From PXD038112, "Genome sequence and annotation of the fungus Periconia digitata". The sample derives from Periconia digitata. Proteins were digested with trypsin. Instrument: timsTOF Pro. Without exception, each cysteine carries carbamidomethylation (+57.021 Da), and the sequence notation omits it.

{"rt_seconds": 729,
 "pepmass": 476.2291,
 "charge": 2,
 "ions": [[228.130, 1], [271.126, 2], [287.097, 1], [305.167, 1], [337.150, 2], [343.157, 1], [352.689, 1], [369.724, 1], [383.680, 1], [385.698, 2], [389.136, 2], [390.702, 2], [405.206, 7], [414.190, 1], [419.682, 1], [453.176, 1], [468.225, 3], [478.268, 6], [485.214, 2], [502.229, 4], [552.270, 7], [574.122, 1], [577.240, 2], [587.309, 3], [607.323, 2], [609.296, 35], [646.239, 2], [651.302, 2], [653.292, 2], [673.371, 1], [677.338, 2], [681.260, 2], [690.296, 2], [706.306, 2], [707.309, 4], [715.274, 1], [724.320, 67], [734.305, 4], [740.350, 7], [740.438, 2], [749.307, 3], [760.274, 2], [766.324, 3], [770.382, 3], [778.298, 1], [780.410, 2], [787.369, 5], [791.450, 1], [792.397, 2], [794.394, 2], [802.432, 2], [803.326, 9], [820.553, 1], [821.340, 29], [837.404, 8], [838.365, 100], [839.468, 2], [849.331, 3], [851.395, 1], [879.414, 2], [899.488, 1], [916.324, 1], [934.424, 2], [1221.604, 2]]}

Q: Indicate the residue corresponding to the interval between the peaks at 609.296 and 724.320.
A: The residue matching the gap of 115.024 is aspartate (D), residue mass 115.027.

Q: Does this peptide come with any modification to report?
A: None to report.

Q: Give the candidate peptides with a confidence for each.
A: INDGFTER
ID confidence: high

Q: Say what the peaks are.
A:
m/z 228.130: b(2)
m/z 287.097: internal NDG
m/z 343.157: b(3)
m/z 405.206: y(3)
m/z 419.682: y(7)++
m/z 552.270: y(4)
m/z 609.296: y(5)
m/z 706.306: y(6)-H2O
m/z 707.309: y(6)-NH3
m/z 724.320: y(6)
m/z 821.340: y(7)-NH3
m/z 838.365: y(7)

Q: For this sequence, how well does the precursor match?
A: Referenced to the computed m/z of 476.2302, the error is -2.2 ppm.